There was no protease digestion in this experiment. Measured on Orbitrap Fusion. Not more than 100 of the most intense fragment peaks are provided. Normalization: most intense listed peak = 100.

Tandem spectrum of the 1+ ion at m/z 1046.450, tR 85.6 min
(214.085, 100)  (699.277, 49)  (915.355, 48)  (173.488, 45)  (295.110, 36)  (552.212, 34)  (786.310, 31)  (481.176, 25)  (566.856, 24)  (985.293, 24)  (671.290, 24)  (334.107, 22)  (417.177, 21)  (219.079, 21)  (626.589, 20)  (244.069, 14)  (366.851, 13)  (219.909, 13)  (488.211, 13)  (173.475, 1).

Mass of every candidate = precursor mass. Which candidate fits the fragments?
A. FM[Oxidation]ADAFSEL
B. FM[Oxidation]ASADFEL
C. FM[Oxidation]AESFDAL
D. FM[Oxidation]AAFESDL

It is A, FM[Oxidation]ADAFSEL. Count of matched b and y ions: 6 for A, 3 for B, 2 for C and 2 for D.

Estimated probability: 99%
Labelled peaks:
ion	m/z
b2	295.110
int(M[Oxidation]AD)	334.107
b4-64	417.177
b4	481.176
b5-64	488.211
b5	552.212
a6	671.290
b6	699.277
b7	786.310
b8	915.355